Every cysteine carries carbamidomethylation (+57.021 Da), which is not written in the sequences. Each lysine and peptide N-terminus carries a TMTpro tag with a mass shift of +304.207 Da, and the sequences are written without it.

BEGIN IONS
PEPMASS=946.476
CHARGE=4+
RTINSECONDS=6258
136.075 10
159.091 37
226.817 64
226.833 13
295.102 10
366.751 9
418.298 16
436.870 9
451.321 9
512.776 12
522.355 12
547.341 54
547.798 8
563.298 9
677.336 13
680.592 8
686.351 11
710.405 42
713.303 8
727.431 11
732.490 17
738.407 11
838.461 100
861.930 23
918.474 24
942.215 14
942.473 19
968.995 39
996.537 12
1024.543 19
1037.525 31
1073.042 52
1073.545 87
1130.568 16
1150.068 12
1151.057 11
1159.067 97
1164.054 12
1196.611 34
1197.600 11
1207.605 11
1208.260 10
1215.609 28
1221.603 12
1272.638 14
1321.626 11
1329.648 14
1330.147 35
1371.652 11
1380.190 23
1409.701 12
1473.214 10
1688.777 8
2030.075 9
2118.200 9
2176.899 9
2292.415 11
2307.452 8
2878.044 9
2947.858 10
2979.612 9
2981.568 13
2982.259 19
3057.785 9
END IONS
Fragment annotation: 1196.611 y(11), 861.930 y(16)++, 918.474 y(17)++, 968.995 y(18)++, 1037.525 y(19)++, 1073.042 y(20)++, 1130.568 y(21)++, 1159.067 y(22)++, 1215.609 y(23)++, 1272.638 y(24)++, 1329.648 y(25)++, 1380.190 y(26)++, 1473.214 y(27)++, 418.298 b(1), 547.341 b(2), 710.405 b(3), 838.461 b(4), 1024.543 b(5), 563.298 y(5)-H2O, 1150.068 y(22)-H2O++, 1371.652 y(26)-NH3++, 1221.603 b(7)-H2O, 942.215 prec-NH3++++, 136.075 imm Y, 159.091 imm W, 942.473 prec-NH3++++ isotope, 1073.545 y(20)++ isotope, 1330.147 y(25)++ isotope
Match: LEYQWTNNIGDAHTIGTRPDNGMLSLGVSYR (confidence 99%)
Modified residues: only the fixed ones
Monoisotopic mass: 3781.8807 Da
Residues the ladder does not order: G16-D20, N21-R31

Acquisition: The protein sample was treated with trypsin for digestion. Note that the instrument was Orbitrap Fusion Lumos.